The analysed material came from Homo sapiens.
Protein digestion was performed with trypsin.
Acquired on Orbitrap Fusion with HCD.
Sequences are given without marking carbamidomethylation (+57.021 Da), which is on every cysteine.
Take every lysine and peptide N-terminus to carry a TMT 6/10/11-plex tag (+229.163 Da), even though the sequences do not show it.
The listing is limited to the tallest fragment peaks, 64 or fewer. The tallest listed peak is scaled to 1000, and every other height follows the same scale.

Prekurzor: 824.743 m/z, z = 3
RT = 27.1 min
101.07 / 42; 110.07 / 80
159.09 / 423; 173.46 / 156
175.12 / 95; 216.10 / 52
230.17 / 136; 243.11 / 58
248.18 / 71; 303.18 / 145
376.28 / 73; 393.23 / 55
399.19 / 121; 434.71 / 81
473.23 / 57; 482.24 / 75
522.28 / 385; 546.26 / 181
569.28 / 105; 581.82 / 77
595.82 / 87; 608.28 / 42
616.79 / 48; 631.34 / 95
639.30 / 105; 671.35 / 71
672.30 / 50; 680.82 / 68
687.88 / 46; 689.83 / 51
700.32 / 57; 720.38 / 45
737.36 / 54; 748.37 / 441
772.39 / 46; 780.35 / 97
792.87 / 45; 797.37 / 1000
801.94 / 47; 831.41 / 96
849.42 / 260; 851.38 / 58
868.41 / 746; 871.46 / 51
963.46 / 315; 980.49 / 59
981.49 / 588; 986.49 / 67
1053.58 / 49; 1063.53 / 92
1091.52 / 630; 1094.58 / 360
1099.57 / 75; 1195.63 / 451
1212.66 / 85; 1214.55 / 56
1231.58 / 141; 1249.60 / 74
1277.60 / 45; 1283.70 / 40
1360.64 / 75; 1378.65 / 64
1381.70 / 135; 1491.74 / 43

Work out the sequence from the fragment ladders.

The precursor ion at m/z 824.743 carries charge 3+, so its neutral mass is 2471.207 Da.

y series (read from the C-terminus; start 19.018, water plus a proton):
y1 175.12: +156.10 = R
y2 303.18: +128.06 = Q
y4 569.28: +266.10 = possibly E + H
y5 700.32: +131.04 = M
y6 797.37: +97.05 = P
y7 868.41: +71.04 = A
y8 981.49: +113.08 = L/I
y9 1094.58: +113.09 = L/I
y10 1195.63: +101.05 = T
y11 1381.70: +186.07 = W
Remainder from the last y ion to MH+: 1090.51 = an unresolved gap

The b ladder begins at 1.007 (a proton) and is read from the N-terminus:
b1 393.23: +392.22 = Y with the terminal +229.16
b2 522.28: +129.05 = E
b4 748.37: +226.09 = possibly E + P
b5 849.42: +101.05 = T
b6 963.46: +114.04 = N
b7 1091.52: +128.06 = Q
b8 1277.60: +186.08 = W
b9 1378.65: +101.05 = T
b10 1491.74: +113.09 = L/I

So far the sequence reads YE[226.09]TNQWTLLAPM[266.10]QR, with masses in place of the unread parts. Each L may be isoleucine.

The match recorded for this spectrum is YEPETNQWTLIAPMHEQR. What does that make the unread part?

PE weighs 226.095, for the gap of 226.09.
HE weighs 266.102, for the gap of 266.10.
Total: 2471.211 Da calculated, 2471.207 Da from the precursor.

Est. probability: 0.99
Fragment matches:
101.07  imm. Q
110.07  imm. H
159.09  imm. W
175.12  y1
216.10  internal TN
230.17  whole tag
243.11  internal NQ
303.18  y2
393.23  b1
399.19  y6^2
434.71  y7^2
522.28  b2
569.28  y4
700.32  y5
720.38  a4
748.37  b4
780.35  y6-NH3
797.37  y6
831.41  b5-H2O
849.42  b5
851.38  y7-NH3
868.41  y7
963.46  b6
981.49  y8
1063.53  a7
1091.52  b7
1094.58  y9
1195.63  y10
1249.60  a8
1277.60  b8
1360.64  b9-H2O
1378.65  b9
1381.70  y11
1491.74  b10